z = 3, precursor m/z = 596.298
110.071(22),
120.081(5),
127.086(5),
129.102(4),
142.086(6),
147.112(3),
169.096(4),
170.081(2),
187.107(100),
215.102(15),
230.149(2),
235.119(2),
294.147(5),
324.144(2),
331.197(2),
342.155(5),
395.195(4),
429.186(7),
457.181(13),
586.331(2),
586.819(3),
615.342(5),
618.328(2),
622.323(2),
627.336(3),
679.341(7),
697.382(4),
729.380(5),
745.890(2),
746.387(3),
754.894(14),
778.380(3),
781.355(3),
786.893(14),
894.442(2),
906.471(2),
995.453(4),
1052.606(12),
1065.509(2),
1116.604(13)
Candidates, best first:
1. DVDGFHPLNIGNLTM[+15.9949]K	99%
Modified residues: oxidation on M15
Elemental formula: C78H123N21O25S
Monoisotopic mass: 1785.8720 Da
Bond coverage: 11 of 15
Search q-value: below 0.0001
Protein's organism: Marchantia polymorpha
Measured neutral mass: 1785.872 Da
Order not fixed by the main ion series: D1-V2, G4-F5, P7-L8, N12-L13
Peak annotations: 147.112 -> y1, 294.147 -> y2, 395.195 -> y3, 622.323 -> y5, 679.341 -> y6, 906.471 -> y8, 1116.604 -> y10, 627.336 -> y11^2+, 729.380 -> y13^2+, 786.893 -> y14^2+, 215.102 -> b2, 995.453 -> b9, 129.102 -> y1-18, 230.149 -> y2-64, 331.197 -> y3-64, 615.342 -> y6-64, 1052.606 -> y10-64, 618.328 -> y11-18^2+, 697.382 -> y13-64^2+, 754.894 -> y14-64^2+, 778.380 -> y14-17^2+, 187.107 -> a2, 235.119 -> internal HP, 342.155 -> internal GFH, 457.181 -> internal DGFH, 110.071 -> immonium H, 120.081 -> immonium F

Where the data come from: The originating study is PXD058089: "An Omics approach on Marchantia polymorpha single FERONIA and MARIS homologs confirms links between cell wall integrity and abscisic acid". The sample was obtained from Marchantia polymorpha. Recorded for this sample: run type: fraction series; material: thallus with rhizoids; pooled conditions: Tak-1, Tak-2, Mpfer-1, Mpmri-1; extract: strong cation exchange fractionation; fraction: SCX fraction 8. Cleaved with trypsin. Instrument and fragmentation method: Q Exactive Plus, HCD.